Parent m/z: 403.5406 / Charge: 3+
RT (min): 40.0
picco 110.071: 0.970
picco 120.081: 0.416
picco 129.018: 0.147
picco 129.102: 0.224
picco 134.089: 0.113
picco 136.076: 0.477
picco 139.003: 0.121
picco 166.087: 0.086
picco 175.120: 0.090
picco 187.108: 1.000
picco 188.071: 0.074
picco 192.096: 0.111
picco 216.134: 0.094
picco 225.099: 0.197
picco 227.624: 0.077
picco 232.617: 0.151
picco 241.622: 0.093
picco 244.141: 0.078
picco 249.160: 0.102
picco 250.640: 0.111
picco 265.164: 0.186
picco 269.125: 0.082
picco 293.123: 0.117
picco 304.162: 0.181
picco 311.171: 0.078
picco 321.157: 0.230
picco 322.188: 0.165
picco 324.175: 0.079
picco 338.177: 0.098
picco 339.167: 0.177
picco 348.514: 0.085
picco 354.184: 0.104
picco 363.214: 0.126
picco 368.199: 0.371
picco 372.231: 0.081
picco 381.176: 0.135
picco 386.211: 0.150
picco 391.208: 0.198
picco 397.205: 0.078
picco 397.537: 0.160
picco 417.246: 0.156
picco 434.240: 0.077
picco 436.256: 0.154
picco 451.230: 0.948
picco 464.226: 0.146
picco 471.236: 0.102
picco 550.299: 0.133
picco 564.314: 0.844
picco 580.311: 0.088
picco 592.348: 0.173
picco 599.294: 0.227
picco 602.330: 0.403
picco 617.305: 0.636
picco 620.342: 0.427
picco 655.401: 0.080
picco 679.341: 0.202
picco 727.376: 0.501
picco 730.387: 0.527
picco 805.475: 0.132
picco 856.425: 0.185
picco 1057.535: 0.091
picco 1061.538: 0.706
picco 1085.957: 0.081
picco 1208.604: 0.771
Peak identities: [(166.09, "y(1)"), (322.19, "y(2)"), (451.23, "y(3)"), (564.31, "y(4)"), (727.38, "y(5)"), (856.43, "y(6)"), (225.10, "b(2)"), (241.62, "b(4)++"), (464.23, "b(4)-H2O"), (232.62, "b(4)-H2O++"), (397.54, "prec-H2O+++"), (1208.60, "prec"), (110.07, "Imm-H"), (120.08, "Imm-F"), (136.08, "Imm-Y")]
Rank 1: HSKEYIERF
Confidence: almost certain, 99%
Theoretical neutral mass: 1207.5986 Da | Intensity explained: 40% | Bonds covered: 7 of 8 | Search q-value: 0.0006 | Protein: Phosphatidylinositol 3-kinase regulatory subunit gamma (PIK3R3, Q92569) | Location: 236-244 | Protein's organism: Homo sapiens | Observed mass: 1207.600 Da | Order taken from the database: H1-S2

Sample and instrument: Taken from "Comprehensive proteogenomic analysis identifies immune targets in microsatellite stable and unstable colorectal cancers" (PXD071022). In terms of species, the sample is from Homo sapiens. Recorded for this sample: material: primary tumor tissue (colon); clinical group: colorectal adenocarcinoma; extract: HLA class I peptides (W6/32 immunoprecipitation). The peptides under study were measured in the absence of a protease digestion step. Recorded on Orbitrap Ascend.